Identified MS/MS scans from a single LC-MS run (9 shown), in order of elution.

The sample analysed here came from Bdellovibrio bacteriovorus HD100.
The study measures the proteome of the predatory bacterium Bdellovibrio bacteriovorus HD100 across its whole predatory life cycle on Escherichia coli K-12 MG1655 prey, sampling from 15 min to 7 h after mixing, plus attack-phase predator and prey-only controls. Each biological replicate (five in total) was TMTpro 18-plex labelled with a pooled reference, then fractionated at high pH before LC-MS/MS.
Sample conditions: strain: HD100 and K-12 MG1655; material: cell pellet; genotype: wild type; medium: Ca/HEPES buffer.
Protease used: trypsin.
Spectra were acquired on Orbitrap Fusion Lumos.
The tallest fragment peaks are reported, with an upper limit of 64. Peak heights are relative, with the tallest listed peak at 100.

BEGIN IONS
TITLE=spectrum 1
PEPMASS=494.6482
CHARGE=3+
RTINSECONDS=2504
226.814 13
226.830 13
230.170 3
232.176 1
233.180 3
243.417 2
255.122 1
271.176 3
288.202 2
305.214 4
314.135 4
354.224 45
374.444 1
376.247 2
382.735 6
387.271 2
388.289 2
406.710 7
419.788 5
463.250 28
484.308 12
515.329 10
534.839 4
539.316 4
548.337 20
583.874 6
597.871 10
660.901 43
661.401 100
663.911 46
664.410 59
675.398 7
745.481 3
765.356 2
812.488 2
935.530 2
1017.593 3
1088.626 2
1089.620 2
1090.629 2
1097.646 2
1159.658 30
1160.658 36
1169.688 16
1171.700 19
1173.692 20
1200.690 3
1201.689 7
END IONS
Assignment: [+304.2071]-TK[+304.2071]EQVLR, 90%
Error: +0.3 ppm
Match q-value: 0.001
Observed mass: 1480.923 Da
Peak assignments:
- b4²⁺, 548.337
- b3²⁺, 484.308
- y4, 515.329
- b5²⁺, 597.871
- b2²⁺, 419.788
- tag ion, 305.214
- y2-NH3, 271.176
- y2, 288.202
- y3, 387.271

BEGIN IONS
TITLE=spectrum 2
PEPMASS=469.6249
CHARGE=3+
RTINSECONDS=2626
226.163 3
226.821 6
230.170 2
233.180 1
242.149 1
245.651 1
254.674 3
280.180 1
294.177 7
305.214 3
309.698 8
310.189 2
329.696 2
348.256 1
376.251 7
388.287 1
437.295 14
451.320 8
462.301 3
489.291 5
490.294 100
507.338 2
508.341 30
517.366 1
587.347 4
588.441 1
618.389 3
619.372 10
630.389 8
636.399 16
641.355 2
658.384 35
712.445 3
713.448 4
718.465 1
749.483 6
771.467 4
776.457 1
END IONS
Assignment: [+304.2071]-ANPAIQGK[+304.2071], 99%
Error: -0.7 ppm
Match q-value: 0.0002
Observed mass: 1405.853 Da
Peak assignments:
- b2, 490.294
- b4, 658.384
- y2, 508.341
- y3, 636.399
- y3-NH3, 619.372
- a4, 630.389
- y1, 451.320
- b1, 376.251
- y4, 749.483
- b5, 771.467
- b3, 587.347
- tag ion, 305.214
- a2, 462.301
- y3-H2O, 618.389
- y2²⁺, 254.674
- y1²⁺, 226.163
- y3-NH3²⁺, 310.189
- b4-NH3, 641.355
- IQ internal, 242.149
- a1, 348.256

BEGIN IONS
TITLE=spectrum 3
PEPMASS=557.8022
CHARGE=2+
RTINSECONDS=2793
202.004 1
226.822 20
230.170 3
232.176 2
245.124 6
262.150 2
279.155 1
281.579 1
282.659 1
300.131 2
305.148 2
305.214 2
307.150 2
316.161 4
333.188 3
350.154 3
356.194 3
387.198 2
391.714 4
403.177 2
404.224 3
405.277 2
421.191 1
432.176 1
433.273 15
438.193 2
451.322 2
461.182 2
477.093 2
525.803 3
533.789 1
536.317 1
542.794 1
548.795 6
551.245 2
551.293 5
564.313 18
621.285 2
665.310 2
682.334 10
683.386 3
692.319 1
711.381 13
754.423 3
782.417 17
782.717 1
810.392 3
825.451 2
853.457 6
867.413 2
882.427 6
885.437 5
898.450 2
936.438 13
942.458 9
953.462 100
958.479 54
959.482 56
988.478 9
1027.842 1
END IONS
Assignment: [+304.2071]-QMFAASR, 99%
Error: -2.4 ppm
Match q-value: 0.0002
Observed mass: 1113.590 Da
Peak assignments:
- b2, 564.313
- b4, 782.417
- b1, 433.273
- b3, 711.381
- y6, 682.334
- b5, 853.457
- y2-NH3, 245.124
- prec-H2O²⁺, 548.795
- y5, 551.293
- y3-NH3, 316.161
- y4, 404.224
- MFA internal, 350.154
- y3, 333.188
- a4, 754.423
- a3, 683.386
- tag ion, 305.214
- y6-NH3, 665.310
- a1, 405.277
- y2, 262.150
- y4-NH3, 387.198
- a2, 536.317
- MFAA internal, 421.191

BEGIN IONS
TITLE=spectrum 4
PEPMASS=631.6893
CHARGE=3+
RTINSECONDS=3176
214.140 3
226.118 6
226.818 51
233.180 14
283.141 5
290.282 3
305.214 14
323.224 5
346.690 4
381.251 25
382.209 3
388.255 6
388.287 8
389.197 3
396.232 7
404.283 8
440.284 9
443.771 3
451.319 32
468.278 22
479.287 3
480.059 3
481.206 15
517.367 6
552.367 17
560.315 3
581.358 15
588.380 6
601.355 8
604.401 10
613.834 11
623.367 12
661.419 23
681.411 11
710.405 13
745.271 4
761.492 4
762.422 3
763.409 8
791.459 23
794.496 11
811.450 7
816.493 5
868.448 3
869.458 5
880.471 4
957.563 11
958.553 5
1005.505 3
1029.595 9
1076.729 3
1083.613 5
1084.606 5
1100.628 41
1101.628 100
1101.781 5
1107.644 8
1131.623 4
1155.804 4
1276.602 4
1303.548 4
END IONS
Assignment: [+304.2071]-MNAAAQSVDIHK[+304.2071], 90%
Error: +1.4 ppm
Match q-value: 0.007
Observed mass: 1892.046 Da
Peak assignments:
- y1, 451.319
- tag ion, 305.214
- y8²⁺, 601.355
- b5, 763.409
- y2, 588.380
- y4, 816.493

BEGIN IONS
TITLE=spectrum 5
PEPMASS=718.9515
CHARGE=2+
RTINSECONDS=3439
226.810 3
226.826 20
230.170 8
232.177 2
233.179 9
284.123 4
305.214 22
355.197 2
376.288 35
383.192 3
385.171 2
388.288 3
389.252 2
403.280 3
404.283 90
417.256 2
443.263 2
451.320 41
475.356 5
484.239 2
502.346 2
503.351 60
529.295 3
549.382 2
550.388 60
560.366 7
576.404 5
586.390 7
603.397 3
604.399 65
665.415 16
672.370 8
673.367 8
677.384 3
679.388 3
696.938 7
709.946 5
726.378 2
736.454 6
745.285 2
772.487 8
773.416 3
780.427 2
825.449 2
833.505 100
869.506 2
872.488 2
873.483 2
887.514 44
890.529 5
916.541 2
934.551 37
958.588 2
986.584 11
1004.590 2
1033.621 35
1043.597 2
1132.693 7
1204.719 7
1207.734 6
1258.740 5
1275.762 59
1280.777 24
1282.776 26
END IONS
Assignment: [+304.2071]-VVTPADVK[+304.2071], 99%
Error: -0.8 ppm
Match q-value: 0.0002
Observed mass: 1435.888 Da
Peak assignments:
- y5, 833.505
- b1, 404.283
- b3, 604.399
- y2, 550.388
- b2, 503.351
- b6, 887.514
- y1, 451.320
- y6, 934.551
- y7, 1033.621
- a1, 376.288
- tag ion, 305.214
- y3, 665.415
- b7, 986.584
- b5, 772.487
- b3-H2O, 586.390
- y4, 736.454
- a3, 576.404
- prec-H2O²⁺, 709.946
- a2, 475.356
- PAD internal, 284.123
- PADV internal, 383.192
- y6-H2O, 916.541
- TPAD internal, 385.171
- y5²⁺, 417.256
- b6-H2O, 869.506
- a7, 958.588

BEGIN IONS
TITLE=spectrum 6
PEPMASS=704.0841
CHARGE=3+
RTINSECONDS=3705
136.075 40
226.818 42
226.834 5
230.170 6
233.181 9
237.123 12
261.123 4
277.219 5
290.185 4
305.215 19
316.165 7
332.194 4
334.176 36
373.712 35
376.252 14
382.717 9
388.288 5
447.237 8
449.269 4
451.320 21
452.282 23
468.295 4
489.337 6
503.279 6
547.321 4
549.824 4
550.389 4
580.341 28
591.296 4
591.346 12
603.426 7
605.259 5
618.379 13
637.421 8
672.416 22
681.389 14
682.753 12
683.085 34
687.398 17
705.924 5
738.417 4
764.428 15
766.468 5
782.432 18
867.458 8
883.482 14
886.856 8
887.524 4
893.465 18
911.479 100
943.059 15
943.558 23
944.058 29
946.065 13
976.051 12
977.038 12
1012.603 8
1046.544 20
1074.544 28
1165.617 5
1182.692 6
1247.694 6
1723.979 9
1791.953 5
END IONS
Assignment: [+304.2071]-M[+15.9949]DK[+304.2071]VFVESVK[+304.2071], 90%
Error: -1.0 ppm
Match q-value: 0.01
Observed mass: 2109.230 Da
Peak assignments:
- y1, 451.320
- tag ion, 305.215
- prec-CH4SO³⁺, 682.753
- y3, 637.421
- y6, 1012.603
- b2-CH4SO, 503.279
- y4, 766.468
- b4²⁺, 549.824
- y2, 550.389

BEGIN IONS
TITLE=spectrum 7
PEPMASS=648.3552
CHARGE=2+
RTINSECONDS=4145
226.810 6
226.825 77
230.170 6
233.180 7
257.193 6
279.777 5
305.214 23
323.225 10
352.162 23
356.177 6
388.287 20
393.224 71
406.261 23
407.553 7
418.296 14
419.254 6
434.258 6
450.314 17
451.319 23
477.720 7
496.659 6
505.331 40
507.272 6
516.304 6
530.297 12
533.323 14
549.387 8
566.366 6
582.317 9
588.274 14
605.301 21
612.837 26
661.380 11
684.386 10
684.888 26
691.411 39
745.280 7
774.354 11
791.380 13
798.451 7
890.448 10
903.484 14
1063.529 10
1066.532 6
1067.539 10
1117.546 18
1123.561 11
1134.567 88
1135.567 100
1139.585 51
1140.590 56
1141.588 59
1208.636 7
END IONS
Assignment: [+304.2071]-TVWPDRFA, 98%
Error: -2.8 ppm
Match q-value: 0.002
Observed mass: 1294.696 Da
Peak assignments:
- y3, 393.224
- b2, 505.331
- b3, 691.411
- tag ion, 305.214
- b1, 406.261
- y5, 605.301
- b5, 903.484
- y5-NH3, 588.274
- y6, 791.380
- b6²⁺, 530.297
- y6-NH3, 774.354
- y7, 890.448

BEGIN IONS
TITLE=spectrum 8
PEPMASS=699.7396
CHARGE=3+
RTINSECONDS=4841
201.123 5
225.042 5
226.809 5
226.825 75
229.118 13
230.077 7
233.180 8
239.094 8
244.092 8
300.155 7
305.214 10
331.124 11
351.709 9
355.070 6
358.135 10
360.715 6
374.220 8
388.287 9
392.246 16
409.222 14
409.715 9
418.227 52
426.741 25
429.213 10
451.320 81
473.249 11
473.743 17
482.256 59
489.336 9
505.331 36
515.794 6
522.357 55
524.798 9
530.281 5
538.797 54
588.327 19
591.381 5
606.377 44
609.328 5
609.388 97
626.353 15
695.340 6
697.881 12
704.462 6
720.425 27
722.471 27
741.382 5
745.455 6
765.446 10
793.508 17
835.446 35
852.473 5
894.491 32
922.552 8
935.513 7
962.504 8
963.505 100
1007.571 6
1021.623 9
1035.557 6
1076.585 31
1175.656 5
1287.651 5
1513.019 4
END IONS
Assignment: [+304.2071]-SLTNDQIVEALSAK[+304.2071], 99%
Error: -0.2 ppm
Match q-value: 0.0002
Observed mass: 2096.197 Da
Peak assignments:
- b6, 963.505
- y3, 609.388
- y1, 451.320
- y2, 522.357
- b3, 606.377
- b2, 505.331
- b5, 835.446
- b7, 1076.585
- y4, 722.471
- b4, 720.425
- y5, 793.508
- b1, 392.246
- VE internal, 229.118
- TND internal, 331.124
- NDQ internal, 358.135
- tag ion, 305.214
- y7, 1021.623
- DQ internal, 244.092
- y6, 922.552
- VEA internal, 300.155
- a6, 935.513
- ND internal, 230.077
- y4-H2O, 704.462
- y3-H2O, 591.381
- b8, 1175.656
- LS internal, 201.123

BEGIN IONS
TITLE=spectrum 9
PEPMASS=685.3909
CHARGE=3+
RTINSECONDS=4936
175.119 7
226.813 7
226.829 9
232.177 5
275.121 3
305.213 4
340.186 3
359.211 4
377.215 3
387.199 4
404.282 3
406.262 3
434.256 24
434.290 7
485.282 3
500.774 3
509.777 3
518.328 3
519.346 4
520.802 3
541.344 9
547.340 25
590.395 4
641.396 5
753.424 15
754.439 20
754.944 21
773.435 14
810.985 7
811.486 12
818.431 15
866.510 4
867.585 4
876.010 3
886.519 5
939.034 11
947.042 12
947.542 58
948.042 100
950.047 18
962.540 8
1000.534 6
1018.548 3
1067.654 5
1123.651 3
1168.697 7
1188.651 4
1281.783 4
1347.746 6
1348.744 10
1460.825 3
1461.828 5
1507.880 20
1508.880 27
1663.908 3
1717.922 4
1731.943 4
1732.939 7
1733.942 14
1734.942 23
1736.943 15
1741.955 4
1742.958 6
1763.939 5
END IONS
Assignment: [+304.2071]-VNAGGDLSVALPDGLVPR, 90%
Error: +0.8 ppm
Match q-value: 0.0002
Observed mass: 2053.151 Da
Peak assignments:
- y7, 753.424
- b6, 818.431
- y5, 541.344
- y1, 175.119
- b8-H2O, 1000.534
- y8, 866.510
- b10, 1188.651
- tag ion, 305.213
- b2, 518.328
- y11, 1123.651
- y7²⁺, 377.215
- b1, 404.282
- b8, 1018.548
Likely also present: [+304.2071]-ELPELTAEFIK[+304.2071]R, charge 3, m/z 685.41; its peaks: b2 547.340, b4 773.435, b5 886.519, y6 1067.654, y7 1168.697, y8 1281.783, y10 1507.880